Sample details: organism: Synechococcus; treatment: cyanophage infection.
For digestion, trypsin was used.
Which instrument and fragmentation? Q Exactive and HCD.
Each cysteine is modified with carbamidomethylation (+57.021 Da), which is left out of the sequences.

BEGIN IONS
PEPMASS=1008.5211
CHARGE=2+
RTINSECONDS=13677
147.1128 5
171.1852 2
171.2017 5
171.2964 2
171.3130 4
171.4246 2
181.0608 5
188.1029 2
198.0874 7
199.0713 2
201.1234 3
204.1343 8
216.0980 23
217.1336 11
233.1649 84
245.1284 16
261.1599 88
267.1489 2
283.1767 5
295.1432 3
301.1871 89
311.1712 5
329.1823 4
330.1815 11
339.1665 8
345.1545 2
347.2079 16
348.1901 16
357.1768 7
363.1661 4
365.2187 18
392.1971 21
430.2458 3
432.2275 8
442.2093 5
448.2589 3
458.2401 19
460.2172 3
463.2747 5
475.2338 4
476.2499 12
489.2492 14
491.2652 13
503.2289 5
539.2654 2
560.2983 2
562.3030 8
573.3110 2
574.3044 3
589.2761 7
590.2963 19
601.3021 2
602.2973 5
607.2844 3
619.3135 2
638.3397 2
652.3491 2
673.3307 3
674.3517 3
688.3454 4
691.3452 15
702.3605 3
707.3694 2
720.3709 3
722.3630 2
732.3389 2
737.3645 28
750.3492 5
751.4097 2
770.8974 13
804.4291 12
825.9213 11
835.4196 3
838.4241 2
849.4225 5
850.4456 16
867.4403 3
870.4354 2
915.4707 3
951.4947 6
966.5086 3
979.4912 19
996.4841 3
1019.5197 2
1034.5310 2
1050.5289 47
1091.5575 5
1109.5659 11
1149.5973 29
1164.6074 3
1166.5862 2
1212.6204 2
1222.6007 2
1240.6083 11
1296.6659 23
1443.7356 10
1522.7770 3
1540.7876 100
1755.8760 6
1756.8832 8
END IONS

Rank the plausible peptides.
1) FLSQPFFVAEIFTGMPGK: 99%

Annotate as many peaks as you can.
147.1128: y1 | 188.1029: int(SQ-CO) | 198.0874: int(SQ-H2O) | 201.1234: int(LS) | 204.1343: y2 | 216.0980: int(SQ) | 217.1336: int(PF-CO) | 233.1649: a2 | 245.1284: int(PF) | 261.1599: b2 | 267.1489: int(FF-CO) | 283.1767: y3-H2O | 295.1432: int(FF) | 301.1871: y3 | 311.1712: int(LSQ-H2O) | 329.1823: int(LSQ) | 330.1815: b3-H2O | 348.1901: b3 | 392.1971: int(PFF) | 432.2275: y4 | 448.2589: a4 | 458.2401: b4-H2O | 460.2172: int(SQPF) | 476.2499: b4 | 489.2492: y5 | 491.2652: int(PFFV) | 562.3030: int(PFFVA) | 590.2963: y6 | 691.3452: int(PFFVAE) | 702.3605: b6-H2O | 720.3709: b6 | 737.3645: y7 | 770.8974: y14(2+) | 825.9213: y15-H2O(2+) | 849.4225: b7-H2O | 850.4456: y8 | 867.4403: b7 | 966.5086: b8 | 979.4912: y9 | 1050.5289: y10 | 1149.5973: y11 | 1166.5862: b10 | 1296.6659: y12 | 1443.7356: y13 | 1522.7770: y14-H2O | 1540.7876: y14 | 1755.8760: y16 | 1756.8832: y16+i

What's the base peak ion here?
The m/z 1540.7876 peak is y14, meaning the last 14 residues (PFFVAEIFTGMPGK), charge 1+.